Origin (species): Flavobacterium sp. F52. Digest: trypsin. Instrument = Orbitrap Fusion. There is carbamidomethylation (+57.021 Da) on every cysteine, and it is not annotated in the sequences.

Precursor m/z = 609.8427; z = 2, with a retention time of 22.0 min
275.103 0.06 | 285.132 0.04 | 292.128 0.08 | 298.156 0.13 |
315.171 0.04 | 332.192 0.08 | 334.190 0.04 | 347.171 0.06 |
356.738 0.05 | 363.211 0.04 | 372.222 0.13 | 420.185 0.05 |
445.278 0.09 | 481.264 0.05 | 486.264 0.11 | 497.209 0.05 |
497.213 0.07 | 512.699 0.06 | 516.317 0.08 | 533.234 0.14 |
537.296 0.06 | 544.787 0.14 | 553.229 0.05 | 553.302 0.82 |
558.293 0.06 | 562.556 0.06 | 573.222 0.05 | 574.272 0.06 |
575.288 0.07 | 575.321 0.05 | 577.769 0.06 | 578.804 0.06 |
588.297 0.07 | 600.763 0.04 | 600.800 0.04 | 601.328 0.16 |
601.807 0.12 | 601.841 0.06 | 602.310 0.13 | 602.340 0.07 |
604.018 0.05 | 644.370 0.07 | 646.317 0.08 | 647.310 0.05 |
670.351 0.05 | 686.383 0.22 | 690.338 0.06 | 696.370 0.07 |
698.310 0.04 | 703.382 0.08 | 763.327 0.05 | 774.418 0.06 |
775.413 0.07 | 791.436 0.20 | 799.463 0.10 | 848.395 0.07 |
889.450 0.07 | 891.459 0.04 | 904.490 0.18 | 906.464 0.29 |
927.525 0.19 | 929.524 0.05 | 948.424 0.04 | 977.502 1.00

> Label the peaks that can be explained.
332.192 (y3 +NAK) | 445.278 (y4 +L) | 516.317 (y5 +A) | 644.370 (y6 +Q) | 791.436 (y7 +F) | 906.464 (y8 +D) | 977.502 (y9 +A) | 553.302 (y10²⁺ +K) | 575.321 (b5) | 703.382 (b6 +Q) | 774.418 (b7 +A) | 315.171 (y3-NH3) | 889.450 (y8-NH3) | 544.787 (y10-NH3²⁺) | 558.293 (b5-NH3) | 601.328 (parent-NH3²⁺) | 347.171 (int(FQA))

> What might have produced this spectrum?
IKADFQALNAK
Conf.: 99%

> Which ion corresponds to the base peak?
m/z 977.502 is assigned as y9, that is, the last 9 residues (ADFQALNAK), charge 1+.

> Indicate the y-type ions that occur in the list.
y3, y4, y5, y6, y7, y8, y9 and y10.

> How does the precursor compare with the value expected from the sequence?
That is an error of -4.9 ppm, since the calculated m/z is 609.8457.

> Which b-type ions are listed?
b5, b6 and b7.